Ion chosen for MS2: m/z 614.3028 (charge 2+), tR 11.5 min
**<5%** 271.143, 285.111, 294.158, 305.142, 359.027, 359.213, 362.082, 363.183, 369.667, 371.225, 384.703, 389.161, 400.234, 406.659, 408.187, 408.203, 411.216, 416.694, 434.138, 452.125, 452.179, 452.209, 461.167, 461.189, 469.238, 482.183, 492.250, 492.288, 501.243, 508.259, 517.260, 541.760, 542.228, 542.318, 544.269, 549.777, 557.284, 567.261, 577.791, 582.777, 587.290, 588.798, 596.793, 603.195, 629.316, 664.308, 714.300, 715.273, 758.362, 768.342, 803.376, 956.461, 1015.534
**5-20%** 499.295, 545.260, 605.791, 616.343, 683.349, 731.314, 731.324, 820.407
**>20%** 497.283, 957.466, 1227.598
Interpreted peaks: 400.234 (y4+), 497.283 (y5+ +P), 683.349 (y7+ +AD), 820.407 (y8+ +H), 957.466 (y9+ +H), 557.284 (y11++ +GV), 271.143 (b3+ +NGV), 408.203 (b4+ +H), 545.260 (b5+ +H), 731.324 (b7+ +AD), 803.376 (y8-NH3+), 714.300 (b7-NH3+), 605.791 (precursor-NH3++), 1227.598 (precursor+), 294.158 (int. GVH), 461.189 (int. HHAD)
Best match: NGVHHADPAPGR (very strong)
Share of listed intensity explained: 69%; Cleavages seen: 6 of 11; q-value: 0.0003; Protein match: TonB-dependent receptor (CCNA_00028, A0A0H3C5S7); Protein's organism: Caulobacter vibrioides

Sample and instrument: Taxonomy: Caulobacter vibrioides NA1000. Recorded for this sample: strain: NA1000; material: whole cells. Digest: trypsin. The data come from timsTOF Pro.